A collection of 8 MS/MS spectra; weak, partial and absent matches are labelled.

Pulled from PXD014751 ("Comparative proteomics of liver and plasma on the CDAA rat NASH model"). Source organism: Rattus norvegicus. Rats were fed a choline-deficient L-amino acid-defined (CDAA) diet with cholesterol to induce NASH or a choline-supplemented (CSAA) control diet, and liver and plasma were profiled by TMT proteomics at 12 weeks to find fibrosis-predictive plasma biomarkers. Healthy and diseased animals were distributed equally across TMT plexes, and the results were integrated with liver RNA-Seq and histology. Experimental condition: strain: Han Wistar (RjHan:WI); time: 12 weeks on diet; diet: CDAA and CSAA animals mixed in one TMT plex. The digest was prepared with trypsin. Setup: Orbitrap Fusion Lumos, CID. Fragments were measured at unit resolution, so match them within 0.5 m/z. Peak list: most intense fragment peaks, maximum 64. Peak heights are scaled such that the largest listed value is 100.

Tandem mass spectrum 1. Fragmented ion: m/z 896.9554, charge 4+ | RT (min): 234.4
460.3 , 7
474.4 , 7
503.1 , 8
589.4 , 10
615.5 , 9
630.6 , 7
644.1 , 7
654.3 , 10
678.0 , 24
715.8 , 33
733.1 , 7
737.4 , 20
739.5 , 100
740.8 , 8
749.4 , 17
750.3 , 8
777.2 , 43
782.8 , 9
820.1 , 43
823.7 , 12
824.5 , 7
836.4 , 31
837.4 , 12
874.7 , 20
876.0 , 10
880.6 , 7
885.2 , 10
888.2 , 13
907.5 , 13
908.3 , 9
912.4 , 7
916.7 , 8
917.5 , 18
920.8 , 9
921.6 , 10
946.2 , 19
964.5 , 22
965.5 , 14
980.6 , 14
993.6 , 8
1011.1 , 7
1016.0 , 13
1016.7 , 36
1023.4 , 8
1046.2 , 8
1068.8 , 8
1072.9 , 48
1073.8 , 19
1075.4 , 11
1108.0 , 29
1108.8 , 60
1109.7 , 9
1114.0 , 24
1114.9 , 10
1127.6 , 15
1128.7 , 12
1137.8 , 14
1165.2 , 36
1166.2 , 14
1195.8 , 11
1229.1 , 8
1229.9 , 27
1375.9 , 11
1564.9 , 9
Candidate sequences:
1) [TMT6plex]-ILGAHILGPGAGEMVNEAALALEYGASC[Carbamidomethyl]EDVAR at M+1 - good, 90%
Identified fragments:
460.3 , 7 y(4)+
474.4 , 7 b(7)++
503.1 , 8 b(8)++
589.4 , 10 y(5)+
615.5 , 9 b(11)++
630.6 , 7 ?
644.1 , 7 b(12)++
654.3 , 10 ?
678.0 , 24 ?
715.8 , 33 ?
733.1 , 7 ?
737.4 , 20 ?
739.5 , 100 ?
740.8 , 8 ?
749.4 , 17 y(6)+
750.3 , 8 y(6)+ isotope
777.2 , 43 ?
782.8 , 9 ?
820.1 , 43 ?
823.7 , 12 b(15)++
824.5 , 7 ?
836.4 , 31 y(7)+
837.4 , 12 y(7)+ isotope
874.7 , 20 ?
876.0 , 10 ?
880.6 , 7 b(16)++
885.2 , 10 ?
888.2 , 13 ?
907.5 , 13 y(8)+
908.3 , 9 y(8)+ isotope
912.4 , 7 ?
916.7 , 8 ?
917.5 , 18 ?
920.8 , 9 ?
921.6 , 10 ?
946.2 , 19 ?
964.5 , 22 y(9)+
965.5 , 14 y(9)+ isotope
980.6 , 14 b(18)++
993.6 , 8 ?
1011.1 , 7 ?
1016.0 , 13 b(19)++
1016.7 , 36 ?
1023.4 , 8 ?
1046.2 , 8 ?
1068.8 , 8 ?
1072.9 , 48 b(20)++
1073.8 , 19 ?
1075.4 , 11 ?
1108.0 , 29 b(21)++
1108.8 , 60 ?
1109.7 , 9 ?
1114.0 , 24 ?
1114.9 , 10 ?
1127.6 , 15 y(10)+
1128.7 , 12 y(10)+ isotope
1137.8 , 14 ?
1165.2 , 36 ?
1166.2 , 14 ?
1195.8 , 11 ?
1229.1 , 8 b(23)++
1229.9 , 27 b(11)+
1375.9 , 11 y(27)++
1564.9 , 9 y(31)++

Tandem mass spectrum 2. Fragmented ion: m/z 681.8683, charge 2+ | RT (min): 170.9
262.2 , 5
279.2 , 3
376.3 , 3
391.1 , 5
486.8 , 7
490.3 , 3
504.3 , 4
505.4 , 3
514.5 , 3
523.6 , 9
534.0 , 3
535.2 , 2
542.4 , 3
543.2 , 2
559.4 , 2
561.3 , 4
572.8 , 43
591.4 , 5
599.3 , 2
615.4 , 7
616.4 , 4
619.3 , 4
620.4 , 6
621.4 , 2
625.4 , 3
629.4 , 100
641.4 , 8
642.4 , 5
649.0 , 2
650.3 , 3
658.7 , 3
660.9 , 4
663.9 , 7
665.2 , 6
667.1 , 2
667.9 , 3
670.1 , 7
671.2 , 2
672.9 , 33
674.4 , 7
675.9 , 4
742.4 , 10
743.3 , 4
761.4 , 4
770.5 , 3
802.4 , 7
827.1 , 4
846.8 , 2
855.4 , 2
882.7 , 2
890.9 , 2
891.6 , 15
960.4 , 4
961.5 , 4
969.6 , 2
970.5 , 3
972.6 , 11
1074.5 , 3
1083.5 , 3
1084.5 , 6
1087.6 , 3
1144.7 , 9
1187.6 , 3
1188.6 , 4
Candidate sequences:
1) [TMT6plex]-ETTIQGLDGLS - good, 90%
Identified fragments:
262.2 , 5 ?
279.2 , 3 ?
376.3 , 3 ?
391.1 , 5 y(4)+
486.8 , 7 ?
490.3 , 3 ?
504.3 , 4 y(5)+
505.4 , 3 ?
514.5 , 3 ?
523.6 , 9 ?
534.0 , 3 ?
535.2 , 2 ?
542.4 , 3 ?
543.2 , 2 ?
559.4 , 2 ?
561.3 , 4 ?
572.8 , 43 ?
591.4 , 5 ?
599.3 , 2 ?
615.4 , 7 ?
616.4 , 4 ?
619.3 , 4 ?
620.4 , 6 ?
621.4 , 2 ?
625.4 , 3 ?
629.4 , 100 ?
641.4 , 8 ?
642.4 , 5 ?
649.0 , 2 ?
650.3 , 3 ?
658.7 , 3 ?
660.9 , 4 ?
663.9 , 7 ?
665.2 , 6 ?
667.1 , 2 ?
667.9 , 3 ?
670.1 , 7 ?
671.2 , 2 ?
672.9 , 33 p-H2O++
674.4 , 7 b(4)+
675.9 , 4 ?
742.4 , 10 ?
743.3 , 4 ?
761.4 , 4 ?
770.5 , 3 ?
802.4 , 7 ?
827.1 , 4 ?
846.8 , 2 ?
855.4 , 2 ?
882.7 , 2 ?
890.9 , 2 ?
891.6 , 15 ?
960.4 , 4 ?
961.5 , 4 ?
969.6 , 2 ?
970.5 , 3 ?
972.6 , 11 b(7)+
1074.5 , 3 ?
1083.5 , 3 ?
1084.5 , 6 ?
1087.6 , 3 b(8)+
1144.7 , 9 b(9)+
1187.6 , 3 ?
1188.6 , 4 ?

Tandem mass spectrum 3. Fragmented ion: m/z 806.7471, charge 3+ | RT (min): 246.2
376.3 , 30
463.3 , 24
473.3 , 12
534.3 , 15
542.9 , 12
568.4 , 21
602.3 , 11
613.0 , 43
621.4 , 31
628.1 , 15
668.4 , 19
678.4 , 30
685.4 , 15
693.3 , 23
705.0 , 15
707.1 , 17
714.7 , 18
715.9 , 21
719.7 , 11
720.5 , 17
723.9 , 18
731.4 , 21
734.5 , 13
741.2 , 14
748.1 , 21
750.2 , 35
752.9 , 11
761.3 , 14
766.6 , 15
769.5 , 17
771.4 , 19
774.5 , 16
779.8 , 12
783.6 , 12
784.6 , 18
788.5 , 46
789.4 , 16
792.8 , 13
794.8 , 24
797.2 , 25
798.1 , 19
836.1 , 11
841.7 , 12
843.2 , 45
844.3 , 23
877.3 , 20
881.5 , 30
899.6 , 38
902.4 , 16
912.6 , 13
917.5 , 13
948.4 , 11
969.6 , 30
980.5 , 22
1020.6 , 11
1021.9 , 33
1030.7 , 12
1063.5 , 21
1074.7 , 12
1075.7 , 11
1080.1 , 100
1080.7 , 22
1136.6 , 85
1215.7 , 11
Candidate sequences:
1) [TMT6plex]-VLILDEATSALDAEC[Carbamidomethyl]EQALQ - good, 90%
Identified fragments:
376.3 , 30 ?
463.3 , 24 ?
473.3 , 12 ?
534.3 , 15 ?
542.9 , 12 ?
568.4 , 21 ?
602.3 , 11 ?
613.0 , 43 b(10)-H2O++
621.4 , 31 ?
628.1 , 15 ?
668.4 , 19 b(4)+
678.4 , 30 b(11)++
685.4 , 15 ?
693.3 , 23 ?
705.0 , 15 ?
707.1 , 17 ?
714.7 , 18 ?
715.9 , 21 ?
719.7 , 11 ?
720.5 , 17 ?
723.9 , 18 ?
731.4 , 21 ?
734.5 , 13 ?
741.2 , 14 ?
748.1 , 21 y(6)+
750.2 , 35 ?
752.9 , 11 ?
761.3 , 14 ?
766.6 , 15 ?
769.5 , 17 ?
771.4 , 19 b(13)++
774.5 , 16 ?
779.8 , 12 ?
783.6 , 12 b(5)+
784.6 , 18 ?
788.5 , 46 ?
789.4 , 16 ?
792.8 , 13 ?
794.8 , 24 ?
797.2 , 25 ?
798.1 , 19 ?
836.1 , 11 b(14)++
841.7 , 12 ?
843.2 , 45 ?
844.3 , 23 ?
877.3 , 20 y(7)+
881.5 , 30 ?
899.6 , 38 ?
902.4 , 16 ?
912.6 , 13 b(6)+
917.5 , 13 ?
948.4 , 11 y(8)+
969.6 , 30 ?
980.5 , 22 b(16)++
1020.6 , 11 ?
1021.9 , 33 ?
1030.7 , 12 ?
1063.5 , 21 y(9)+
1074.7 , 12 ?
1075.7 , 11 ?
1080.1 , 100 b(18)++
1080.7 , 22 ?
1136.6 , 85 b(19)++
1215.7 , 11 ?

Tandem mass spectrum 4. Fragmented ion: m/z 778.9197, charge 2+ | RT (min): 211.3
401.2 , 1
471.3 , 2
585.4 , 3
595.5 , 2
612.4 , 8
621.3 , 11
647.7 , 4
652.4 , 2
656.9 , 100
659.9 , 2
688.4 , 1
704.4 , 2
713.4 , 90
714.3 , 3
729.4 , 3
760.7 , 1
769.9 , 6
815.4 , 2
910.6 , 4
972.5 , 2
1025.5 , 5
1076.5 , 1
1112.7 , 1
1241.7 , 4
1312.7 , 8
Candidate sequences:
1) [TMT6plex]-LQNPDLDSEALL - good, 90%
Identified fragments:
401.2 , 1 ?
471.3 , 2 ?
585.4 , 3 b(3)+
595.5 , 2 ?
612.4 , 8 ?
621.3 , 11 ?
647.7 , 4 ?
652.4 , 2 ?
656.9 , 100 ?
659.9 , 2 ?
688.4 , 1 ?
704.4 , 2 ?
713.4 , 90 ?
714.3 , 3 ?
729.4 , 3 ?
760.7 , 1 ?
769.9 , 6 p-H2O++
815.4 , 2 ?
910.6 , 4 b(6)+
972.5 , 2 ?
1025.5 , 5 b(7)+
1076.5 , 1 ?
1112.7 , 1 b(8)+
1241.7 , 4 b(9)+
1312.7 , 8 b(10)+

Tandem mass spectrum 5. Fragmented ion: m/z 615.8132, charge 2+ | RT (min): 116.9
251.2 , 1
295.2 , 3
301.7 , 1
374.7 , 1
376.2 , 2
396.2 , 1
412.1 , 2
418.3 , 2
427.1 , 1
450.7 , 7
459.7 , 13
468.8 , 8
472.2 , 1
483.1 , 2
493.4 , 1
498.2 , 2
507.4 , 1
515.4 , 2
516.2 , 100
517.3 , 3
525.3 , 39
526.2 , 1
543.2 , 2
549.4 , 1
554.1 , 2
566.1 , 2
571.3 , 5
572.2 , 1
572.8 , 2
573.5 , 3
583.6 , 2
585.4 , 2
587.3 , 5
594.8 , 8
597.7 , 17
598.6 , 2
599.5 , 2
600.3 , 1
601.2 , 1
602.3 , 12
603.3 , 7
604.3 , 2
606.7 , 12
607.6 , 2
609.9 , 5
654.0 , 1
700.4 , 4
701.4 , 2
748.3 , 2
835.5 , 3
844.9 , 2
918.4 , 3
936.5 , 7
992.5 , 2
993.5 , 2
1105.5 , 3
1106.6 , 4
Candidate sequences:
1) [TMT6plex]-M[Oxidation]ATQASTLY - fair, 80%
2) anything else - speculative, 20%
Identified fragments:
251.2 , 1 ?
295.2 , 3 y(2)+
301.7 , 1 ?
374.7 , 1 ?
376.2 , 2 ?
396.2 , 1 ?
412.1 , 2 ?
418.3 , 2 ?
427.1 , 1 ?
450.7 , 7 ?
459.7 , 13 ?
468.8 , 8 ?
472.2 , 1 ?
483.1 , 2 y(4)+
493.4 , 1 ?
498.2 , 2 ?
507.4 , 1 ?
515.4 , 2 ?
516.2 , 100 ?
517.3 , 3 ?
525.3 , 39 ?
526.2 , 1 ?
543.2 , 2 ?
549.4 , 1 ?
554.1 , 2 ?
566.1 , 2 ?
571.3 , 5 ?
572.2 , 1 ?
572.8 , 2 ?
573.5 , 3 ?
583.6 , 2 ?
585.4 , 2 ?
587.3 , 5 ?
594.8 , 8 ?
597.7 , 17 ?
598.6 , 2 ?
599.5 , 2 ?
600.3 , 1 ?
601.2 , 1 ?
602.3 , 12 ?
603.3 , 7 ?
604.3 , 2 ?
606.7 , 12 p-H2O++
607.6 , 2 ?
609.9 , 5 ?
654.0 , 1 ?
700.4 , 4 ?
701.4 , 2 ?
748.3 , 2 b(5)+
835.5 , 3 b(6)+
844.9 , 2 ?
918.4 , 3 b(7)-H2O+
936.5 , 7 b(7)+
992.5 , 2 ?
993.5 , 2 ?
1105.5 , 3 ?
1106.6 , 4 ?

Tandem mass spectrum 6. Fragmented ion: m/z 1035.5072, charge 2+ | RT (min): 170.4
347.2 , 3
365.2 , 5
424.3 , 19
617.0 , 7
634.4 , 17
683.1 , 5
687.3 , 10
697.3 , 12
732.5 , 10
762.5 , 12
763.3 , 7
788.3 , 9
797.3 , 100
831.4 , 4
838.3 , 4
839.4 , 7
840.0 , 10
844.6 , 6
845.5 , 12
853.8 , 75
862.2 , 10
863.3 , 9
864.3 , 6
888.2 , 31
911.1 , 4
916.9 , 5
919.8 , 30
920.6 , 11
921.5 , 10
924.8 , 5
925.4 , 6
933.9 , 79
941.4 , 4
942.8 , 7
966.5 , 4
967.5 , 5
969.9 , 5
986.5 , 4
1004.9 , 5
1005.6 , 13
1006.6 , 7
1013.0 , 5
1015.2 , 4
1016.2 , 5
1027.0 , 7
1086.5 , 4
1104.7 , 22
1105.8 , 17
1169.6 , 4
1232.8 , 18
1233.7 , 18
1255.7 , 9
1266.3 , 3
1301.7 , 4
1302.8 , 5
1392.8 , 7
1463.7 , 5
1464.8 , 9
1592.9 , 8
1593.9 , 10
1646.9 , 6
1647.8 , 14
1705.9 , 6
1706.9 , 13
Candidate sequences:
1) [TMT6plex]-GHPLGATGLAQC[Carbamidomethyl]AELC[Carbamidomethyl]W - firm, 99%
Identified fragments:
347.2 , 3 y(2)-H2O+
365.2 , 5 y(2)+
424.3 , 19 b(2)+
617.0 , 7 b(11)++
634.4 , 17 b(4)+
683.1 , 5 ?
687.3 , 10 ?
697.3 , 12 ?
732.5 , 10 b(13)++
762.5 , 12 b(6)+
763.3 , 7 ?
788.3 , 9 ?
797.3 , 100 b(14)++
831.4 , 4 ?
838.3 , 4 y(6)+
839.4 , 7 ?
840.0 , 10 ?
844.6 , 6 ?
845.5 , 12 b(7)-H2O+
853.8 , 75 b(15)++
862.2 , 10 ?
863.3 , 9 ?
864.3 , 6 ?
888.2 , 31 ?
911.1 , 4 ?
916.9 , 5 ?
919.8 , 30 ?
920.6 , 11 ?
921.5 , 10 ?
924.8 , 5 ?
925.4 , 6 ?
933.9 , 79 b(16)++
941.4 , 4 ?
942.8 , 7 ?
966.5 , 4 y(7)+
967.5 , 5 ?
969.9 , 5 ?
986.5 , 4 ?
1004.9 , 5 ?
1005.6 , 13 ?
1006.6 , 7 ?
1013.0 , 5 ?
1015.2 , 4 ?
1016.2 , 5 ?
1027.0 , 7 ?
1086.5 , 4 ?
1104.7 , 22 b(10)+
1105.8 , 17 b(10)+ isotope
1169.6 , 4 ?
1232.8 , 18 b(11)+
1233.7 , 18 ?
1255.7 , 9 ?
1266.3 , 3 ?
1301.7 , 4 ?
1302.8 , 5 ?
1392.8 , 7 b(12)+
1463.7 , 5 ?
1464.8 , 9 ?
1592.9 , 8 b(14)+
1593.9 , 10 ?
1646.9 , 6 y(15)+
1647.8 , 14 ?
1705.9 , 6 b(15)+
1706.9 , 13 ?

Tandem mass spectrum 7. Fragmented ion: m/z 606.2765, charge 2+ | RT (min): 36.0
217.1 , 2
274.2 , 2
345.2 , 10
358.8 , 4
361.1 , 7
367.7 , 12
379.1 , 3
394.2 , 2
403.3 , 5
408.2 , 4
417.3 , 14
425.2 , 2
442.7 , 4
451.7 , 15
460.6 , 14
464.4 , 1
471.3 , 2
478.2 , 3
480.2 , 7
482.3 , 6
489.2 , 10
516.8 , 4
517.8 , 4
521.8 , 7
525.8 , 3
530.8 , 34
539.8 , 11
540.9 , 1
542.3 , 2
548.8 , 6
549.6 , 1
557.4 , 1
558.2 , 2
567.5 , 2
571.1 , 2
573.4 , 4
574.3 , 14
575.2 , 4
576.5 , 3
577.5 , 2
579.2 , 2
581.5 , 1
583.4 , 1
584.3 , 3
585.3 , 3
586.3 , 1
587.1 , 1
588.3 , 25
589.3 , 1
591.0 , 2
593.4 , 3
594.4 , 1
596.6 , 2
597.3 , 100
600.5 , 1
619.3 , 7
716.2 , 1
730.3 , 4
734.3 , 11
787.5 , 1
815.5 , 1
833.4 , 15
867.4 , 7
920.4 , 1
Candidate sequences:
1) [TMT6plex]-DHHDVSGTD - firm, 99%
Identified fragments:
217.1 , 2 ?
274.2 , 2 ?
345.2 , 10 b(1)+
358.8 , 4 ?
361.1 , 7 y(4)-H2O+
367.7 , 12 b(4)++
379.1 , 3 y(4)+
394.2 , 2 ?
403.3 , 5 ?
408.2 , 4 ?
417.3 , 14 b(5)++
425.2 , 2 ?
442.7 , 4 ?
451.7 , 15 b(6)-H2O++
460.6 , 14 b(6)++
464.4 , 1 ?
471.3 , 2 ?
478.2 , 3 y(5)+
480.2 , 7 ?
482.3 , 6 b(2)+
489.2 , 10 b(7)++
516.8 , 4 ?
517.8 , 4 ?
521.8 , 7 ?
525.8 , 3 ?
530.8 , 34 b(8)-H2O++
539.8 , 11 b(8)++
540.9 , 1 ?
542.3 , 2 ?
548.8 , 6 ?
549.6 , 1 ?
557.4 , 1 ?
558.2 , 2 ?
567.5 , 2 ?
571.1 , 2 ?
573.4 , 4 ?
574.3 , 14 ?
575.2 , 4 ?
576.5 , 3 ?
577.5 , 2 ?
579.2 , 2 ?
581.5 , 1 ?
583.4 , 1 ?
584.3 , 3 ?
585.3 , 3 ?
586.3 , 1 ?
587.1 , 1 ?
588.3 , 25 ?
589.3 , 1 ?
591.0 , 2 ?
593.4 , 3 ?
594.4 , 1 ?
596.6 , 2 ?
597.3 , 100 p-H2O++
600.5 , 1 ?
619.3 , 7 b(3)+
716.2 , 1 ?
730.3 , 4 y(7)+
734.3 , 11 b(4)+
787.5 , 1 ?
815.5 , 1 ?
833.4 , 15 b(5)+
867.4 , 7 y(8)+
920.4 , 1 ?

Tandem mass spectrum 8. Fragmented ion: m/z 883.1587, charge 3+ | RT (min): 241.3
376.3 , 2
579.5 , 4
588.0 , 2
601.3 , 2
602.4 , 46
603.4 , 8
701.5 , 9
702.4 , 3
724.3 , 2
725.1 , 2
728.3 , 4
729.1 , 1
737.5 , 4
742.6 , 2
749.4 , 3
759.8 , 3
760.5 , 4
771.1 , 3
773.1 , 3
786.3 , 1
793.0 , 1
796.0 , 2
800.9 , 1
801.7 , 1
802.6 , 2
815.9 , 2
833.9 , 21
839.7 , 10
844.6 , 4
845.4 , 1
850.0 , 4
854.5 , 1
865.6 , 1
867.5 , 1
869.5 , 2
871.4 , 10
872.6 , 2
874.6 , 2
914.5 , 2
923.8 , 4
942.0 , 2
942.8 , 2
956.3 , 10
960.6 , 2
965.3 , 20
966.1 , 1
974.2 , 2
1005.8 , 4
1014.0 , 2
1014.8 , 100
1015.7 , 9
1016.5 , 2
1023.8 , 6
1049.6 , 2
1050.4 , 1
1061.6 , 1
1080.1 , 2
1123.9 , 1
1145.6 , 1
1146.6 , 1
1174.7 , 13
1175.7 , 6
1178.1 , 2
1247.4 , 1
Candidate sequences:
1) [TMT6plex]-VALNDGN[Deamidated]FIPVLGFGTTVPEK[TMT6plex] - tentative, 45%
2) [TMT6plex]-VALN[Deamidated]DGNFIPVLGFGTTVPEK[TMT6plex] - speculative, 35%
3) anything else - speculative, 20%
Identified fragments, assuming the first:
376.3 , 2 ?
579.5 , 4 ?
588.0 , 2 ?
601.3 , 2 ?
602.4 , 46 y(3)+
603.4 , 8 y(3)+ isotope
701.5 , 9 y(4)+
702.4 , 3 y(4)+ isotope
724.3 , 2 ?
725.1 , 2 ?
728.3 , 4 ?
729.1 , 1 ?
737.5 , 4 y(12)++
742.6 , 2 ?
749.4 , 3 ?
759.8 , 3 ?
760.5 , 4 ?
771.1 , 3 b(13)++
773.1 , 3 ?
786.3 , 1 ?
793.0 , 1 ?
796.0 , 2 ?
800.9 , 1 ?
801.7 , 1 ?
802.6 , 2 y(5)+
815.9 , 2 ?
833.9 , 21 ?
839.7 , 10 ?
844.6 , 4 b(14)++
845.4 , 1 ?
850.0 , 4 ?
854.5 , 1 ?
865.6 , 1 ?
867.5 , 1 ?
869.5 , 2 ?
871.4 , 10 ?
872.6 , 2 ?
874.6 , 2 ?
914.5 , 2 ?
923.8 , 4 b(16)++
942.0 , 2 ?
942.8 , 2 ?
956.3 , 10 ?
960.6 , 2 y(7)+
965.3 , 20 b(17)-H2O++
966.1 , 1 ?
974.2 , 2 b(17)++
1005.8 , 4 ?
1014.0 , 2 ?
1014.8 , 100 b(18)-H2O++
1015.7 , 9 ?
1016.5 , 2 ?
1023.8 , 6 b(18)++
1049.6 , 2 ?
1050.4 , 1 ?
1061.6 , 1 ?
1080.1 , 2 ?
1123.9 , 1 ?
1145.6 , 1 ?
1146.6 , 1 ?
1174.7 , 13 b(9)+
1175.7 , 6 b(9)+ isotope
1178.1 , 2 ?
1247.4 , 1 ?